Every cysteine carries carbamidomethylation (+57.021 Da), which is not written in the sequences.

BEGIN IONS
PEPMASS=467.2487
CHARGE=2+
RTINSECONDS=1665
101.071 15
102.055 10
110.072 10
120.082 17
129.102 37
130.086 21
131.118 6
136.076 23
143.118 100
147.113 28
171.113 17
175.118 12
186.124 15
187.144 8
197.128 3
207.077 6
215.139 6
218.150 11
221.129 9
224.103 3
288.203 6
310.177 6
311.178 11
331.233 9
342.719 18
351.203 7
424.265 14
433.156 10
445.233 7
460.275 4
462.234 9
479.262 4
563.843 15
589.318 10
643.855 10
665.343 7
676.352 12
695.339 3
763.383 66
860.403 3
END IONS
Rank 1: GLSSEELAK - 99%
Mods: none | Monoisotopic mass: 932.4815 Da | Mass error: +1.5 ppm | Share of listed intensity explained: 57% | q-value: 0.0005 | Organism: Clostridioides difficile | Precursor neutral mass: 932.483 Da
Assigned peaks: 147.113 -> y1 | 218.150 -> y2 | 331.233 -> y3 | 460.275 -> y4 | 589.318 -> y5 | 676.352 -> y6 | 763.383 -> y7 | 171.113 -> b2 | 129.102 -> y1-H2O | 130.086 -> y1-NH3 | 143.118 -> a2 | 433.156 -> internal SSEE | 102.055 -> E immonium

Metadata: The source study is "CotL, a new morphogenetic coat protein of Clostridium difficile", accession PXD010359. The biological source of the sample is Clostridioides difficile 630. The sample: strain: 630; material: spores; extract: total spore proteins, urea 8 M. The digesting enzyme was trypsin. The spectra come from Q Exactive HF, and fragmentation was by HCD.